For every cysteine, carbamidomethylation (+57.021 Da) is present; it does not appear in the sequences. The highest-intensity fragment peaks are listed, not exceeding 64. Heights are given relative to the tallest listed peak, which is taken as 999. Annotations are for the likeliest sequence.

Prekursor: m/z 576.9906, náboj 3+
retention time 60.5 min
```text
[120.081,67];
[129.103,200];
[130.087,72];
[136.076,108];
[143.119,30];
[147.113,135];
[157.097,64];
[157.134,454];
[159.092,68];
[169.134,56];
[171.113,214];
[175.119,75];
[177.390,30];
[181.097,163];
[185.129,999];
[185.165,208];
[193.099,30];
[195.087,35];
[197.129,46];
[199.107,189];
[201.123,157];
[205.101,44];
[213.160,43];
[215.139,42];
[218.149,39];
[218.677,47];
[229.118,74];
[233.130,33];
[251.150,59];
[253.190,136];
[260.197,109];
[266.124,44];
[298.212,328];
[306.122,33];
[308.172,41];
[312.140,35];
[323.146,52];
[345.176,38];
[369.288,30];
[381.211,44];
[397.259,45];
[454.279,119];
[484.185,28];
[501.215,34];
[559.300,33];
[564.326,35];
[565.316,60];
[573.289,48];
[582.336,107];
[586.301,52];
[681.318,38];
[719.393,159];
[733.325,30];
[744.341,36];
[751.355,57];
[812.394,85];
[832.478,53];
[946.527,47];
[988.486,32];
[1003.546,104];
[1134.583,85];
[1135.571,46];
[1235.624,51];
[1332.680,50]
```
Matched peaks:
  147.113 y1 +K
  260.197 y2 +L
  397.259 y3 +H
  454.279 y4 +G
  582.336 y5 +Q
  719.393 y6 +H
  832.478 y7 +L
  946.527 y8 +N
  1003.546 y9 +G
  1134.583 y10 +M
  1235.624 y11 +T
  1332.680 y12 +P
  185.129 b2 +IA
  298.212 b3 +L
  129.103 y1-H2O
  130.087 y1-NH3
  565.316 y5-NH3
  157.134 a2
  169.134 int VP-CO
  171.113 int PT-CO
  181.097 int PT-H2O
  185.165 int LV-CO
  195.087 int GH
  197.129 int VP
  199.107 int PT
  213.160 int LV
  251.150 int LH
  266.124 int HQ
  308.172 int GHL
  323.146 int HQG
  501.215 int PTMGN
Call: IALVPTMGNLHQGHLK - confident
Modified residues: none | Elemental formula: C77H129N23O20S | Theoretical neutral mass: 1727.9505 Da | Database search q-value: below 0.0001 | From protein: Pantothenate synthetase (panC, B4EUD2) | Residues: 24-39 | Precursor neutral mass: 1727.950 Da

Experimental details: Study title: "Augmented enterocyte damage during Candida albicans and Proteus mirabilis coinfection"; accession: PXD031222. Species in the dataset: Candida albicans and Proteus mirabilis HI4320. The proteins were cleaved with trypsin. Mass spectrometer used: Q Exactive HF.